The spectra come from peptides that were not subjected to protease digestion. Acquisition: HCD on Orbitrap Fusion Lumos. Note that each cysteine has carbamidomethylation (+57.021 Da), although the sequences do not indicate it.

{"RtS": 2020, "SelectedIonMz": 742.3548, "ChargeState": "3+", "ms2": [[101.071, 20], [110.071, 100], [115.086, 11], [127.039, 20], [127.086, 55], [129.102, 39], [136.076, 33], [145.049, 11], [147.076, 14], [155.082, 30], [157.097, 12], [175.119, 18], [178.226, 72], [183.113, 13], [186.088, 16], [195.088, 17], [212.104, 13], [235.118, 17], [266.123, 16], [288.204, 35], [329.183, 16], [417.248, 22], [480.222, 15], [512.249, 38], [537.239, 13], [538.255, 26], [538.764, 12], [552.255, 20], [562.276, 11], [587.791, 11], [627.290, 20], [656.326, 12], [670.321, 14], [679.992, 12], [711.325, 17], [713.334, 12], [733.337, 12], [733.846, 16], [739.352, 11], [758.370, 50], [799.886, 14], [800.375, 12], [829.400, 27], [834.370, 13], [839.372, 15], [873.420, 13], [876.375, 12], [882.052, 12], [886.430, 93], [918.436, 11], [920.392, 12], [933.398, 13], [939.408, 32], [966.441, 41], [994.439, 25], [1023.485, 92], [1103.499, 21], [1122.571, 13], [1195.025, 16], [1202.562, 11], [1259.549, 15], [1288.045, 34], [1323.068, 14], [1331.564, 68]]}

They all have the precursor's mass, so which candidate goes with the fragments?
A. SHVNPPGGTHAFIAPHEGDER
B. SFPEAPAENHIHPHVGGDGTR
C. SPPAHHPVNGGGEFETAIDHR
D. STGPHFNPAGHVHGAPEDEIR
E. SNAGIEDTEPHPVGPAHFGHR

Option D.

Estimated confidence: 0.99
Identified fragments:
- H immonium, 110.071
- y8, 886.430
- y9, 1023.485
- GP-CO internal, 127.086
- y6, 758.370
- b10, 966.441
- y9 2+, 512.249
- y2, 288.204
- GP internal, 155.082
- y7, 829.400
- y3, 417.248
- b11, 1103.499
- b6, 627.290
- b11 2+, 552.255
- y1, 175.119
- GH internal, 195.088
- PH internal, 235.118
- AGH internal, 266.123
- b5, 480.222
- b13 2+, 670.321
- y15 2+, 799.886
- y16 2+, 873.420
- y10, 1122.571
- NP internal, 212.104
- b12, 1202.562